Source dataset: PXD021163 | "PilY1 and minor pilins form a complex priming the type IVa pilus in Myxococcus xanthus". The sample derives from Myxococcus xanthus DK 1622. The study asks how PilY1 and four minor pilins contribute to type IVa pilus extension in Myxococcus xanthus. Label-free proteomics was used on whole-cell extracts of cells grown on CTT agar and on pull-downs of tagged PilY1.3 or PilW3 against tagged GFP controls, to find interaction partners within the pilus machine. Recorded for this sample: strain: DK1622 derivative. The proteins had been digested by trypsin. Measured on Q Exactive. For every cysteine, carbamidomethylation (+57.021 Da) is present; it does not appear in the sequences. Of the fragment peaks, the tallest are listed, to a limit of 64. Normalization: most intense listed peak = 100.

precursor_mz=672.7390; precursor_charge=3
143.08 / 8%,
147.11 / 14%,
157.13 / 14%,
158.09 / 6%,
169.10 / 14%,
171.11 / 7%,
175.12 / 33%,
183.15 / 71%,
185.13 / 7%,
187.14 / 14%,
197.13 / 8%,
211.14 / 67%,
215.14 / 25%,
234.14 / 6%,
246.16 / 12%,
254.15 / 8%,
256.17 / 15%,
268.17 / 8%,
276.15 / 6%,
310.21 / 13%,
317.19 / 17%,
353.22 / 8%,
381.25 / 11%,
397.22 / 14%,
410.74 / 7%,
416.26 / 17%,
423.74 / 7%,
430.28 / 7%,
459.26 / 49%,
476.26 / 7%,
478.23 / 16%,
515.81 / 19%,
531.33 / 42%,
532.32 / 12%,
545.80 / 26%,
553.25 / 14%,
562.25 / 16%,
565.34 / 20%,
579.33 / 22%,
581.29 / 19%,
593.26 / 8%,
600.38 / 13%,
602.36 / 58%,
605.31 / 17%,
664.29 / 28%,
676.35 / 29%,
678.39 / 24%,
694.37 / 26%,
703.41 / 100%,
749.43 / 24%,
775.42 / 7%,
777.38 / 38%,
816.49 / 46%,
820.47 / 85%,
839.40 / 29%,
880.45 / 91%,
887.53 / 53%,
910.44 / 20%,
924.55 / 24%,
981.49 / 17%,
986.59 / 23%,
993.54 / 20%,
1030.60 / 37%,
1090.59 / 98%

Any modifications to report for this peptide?
No modification to report.

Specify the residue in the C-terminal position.
Arginine, i.e. R.

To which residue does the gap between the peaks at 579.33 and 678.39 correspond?
The gap amounts to 99.06; the matching residue is valine (V) at residue mass 99.07.

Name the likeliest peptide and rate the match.
GLSHALVAAPLVALTATLAAR
Est. probability: 0.99
Other possibilities: -

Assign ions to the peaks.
[(143.08, "int AA"), (157.13, "int AL-CO"), (158.09, "y1-NH3"), (169.10, "int AP"), (171.11, "b2"), (175.12, "y1"), (183.15, "int PL-CO"), (185.13, "int AL"), (187.14, "int LT-CO"), (197.13, "int LT-H2O"), (211.14, "int PL"), (215.14, "int LT"), (246.16, "y2"), (256.17, "int LAA"), (310.21, "int PLV"), (317.19, "y3"), (353.22, "int AAPL"), (410.74, "b9++"), (430.28, "y4"), (459.26, "b10++"), (515.81, "b11++"), (531.33, "y5"), (565.34, "b12++"), (579.33, "b6"), (602.36, "y6"), (678.39, "b7"), (703.41, "y7"), (749.43, "b8"), (816.49, "y8"), (820.47, "b9"), (887.53, "y9"), (986.59, "y10"), (1030.60, "b11")]
Likely co-fragmented peptide: KLTEPELLLAAYAEVMAR, 3+, precursor 673.37. Ions: y4 476.26, y5 605.31, y6 676.35, y7 839.40, y8 910.44, b8 924.55, y9 981.49